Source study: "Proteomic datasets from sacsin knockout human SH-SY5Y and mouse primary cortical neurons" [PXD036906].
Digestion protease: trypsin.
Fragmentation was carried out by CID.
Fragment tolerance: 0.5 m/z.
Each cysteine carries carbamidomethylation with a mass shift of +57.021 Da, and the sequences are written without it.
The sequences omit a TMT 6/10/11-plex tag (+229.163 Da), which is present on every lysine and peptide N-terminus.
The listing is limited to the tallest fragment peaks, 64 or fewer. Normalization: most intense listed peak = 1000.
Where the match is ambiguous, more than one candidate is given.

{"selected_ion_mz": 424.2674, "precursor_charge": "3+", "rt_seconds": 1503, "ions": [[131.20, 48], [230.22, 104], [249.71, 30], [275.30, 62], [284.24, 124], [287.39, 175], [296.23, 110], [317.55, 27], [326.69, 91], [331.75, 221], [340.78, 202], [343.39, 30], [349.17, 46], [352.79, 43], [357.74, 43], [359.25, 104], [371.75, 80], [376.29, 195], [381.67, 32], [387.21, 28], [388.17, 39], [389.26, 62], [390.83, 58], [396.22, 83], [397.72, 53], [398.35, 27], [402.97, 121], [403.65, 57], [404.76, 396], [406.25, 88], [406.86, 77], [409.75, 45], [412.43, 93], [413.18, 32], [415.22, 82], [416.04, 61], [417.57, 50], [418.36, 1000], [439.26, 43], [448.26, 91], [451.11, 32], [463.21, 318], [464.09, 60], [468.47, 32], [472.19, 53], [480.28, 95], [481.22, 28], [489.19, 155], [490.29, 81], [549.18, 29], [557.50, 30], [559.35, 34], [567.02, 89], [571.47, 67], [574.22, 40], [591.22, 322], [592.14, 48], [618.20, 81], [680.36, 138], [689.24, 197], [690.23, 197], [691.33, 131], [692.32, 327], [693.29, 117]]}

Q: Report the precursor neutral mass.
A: 1269.780 Da, the result of (m/z minus 1.00728) times 3.

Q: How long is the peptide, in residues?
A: Peptide length = 7 residues.

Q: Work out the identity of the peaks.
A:
| m/z | ion |
|---|---|
| 376.29 | y1 +K |
| 463.21 | y2 +S |
| 591.22 | y3 +Q |
| 296.23 | y3++ |
| 352.79 | y4++ +L |
| 480.28 | b2 +LH |
| 284.24 | b3++ +S |
| 680.36 | b4 +L |
| 340.78 | b4++ |
| 404.76 | b5++ +Q |
| 448.26 | b6++ +S |
| 359.25 | y1-NH3 |
| 331.75 | b4-H2O++ |
| 418.36 | prec-H2O+++ |
| 464.09 | y2 isotope |
| 481.22 | b2 isotope |
| 592.14 | y3 isotope |

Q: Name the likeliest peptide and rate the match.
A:
#1 LHSLQSK, probability 0.99

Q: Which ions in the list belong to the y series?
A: y1, y2, y3 and y4.

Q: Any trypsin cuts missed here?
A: There are none.